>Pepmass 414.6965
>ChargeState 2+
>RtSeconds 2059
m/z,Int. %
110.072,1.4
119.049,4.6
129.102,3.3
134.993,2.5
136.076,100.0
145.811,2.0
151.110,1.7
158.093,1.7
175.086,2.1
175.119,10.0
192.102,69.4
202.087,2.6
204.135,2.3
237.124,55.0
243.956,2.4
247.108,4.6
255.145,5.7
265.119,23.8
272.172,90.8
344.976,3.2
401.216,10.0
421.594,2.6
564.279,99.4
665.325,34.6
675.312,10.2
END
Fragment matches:
immonium Y 136.076
y1-NH3 158.093
y1 175.119
a2 237.124
b2-H2O 247.108
y2-NH3 255.145
b2 265.119
y2 272.172
y3 401.216
y4 564.279
y5 665.325
ID: YTYEPR
Posterior probability: 99%
Chemical formula: C38H53N9O12; Precursor mass error: -3.5 ppm; Explained intensity: 80%; Bond coverage: 5 of 5; Source protein: Anterior gradient protein 3 (AGR3, Q8TD06); Residues: 141-146; Organism: Homo sapiens; Precursor neutral mass: 827.378 Da

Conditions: The origin of the sample is Homo sapiens. Method used for fragmentation: HCD.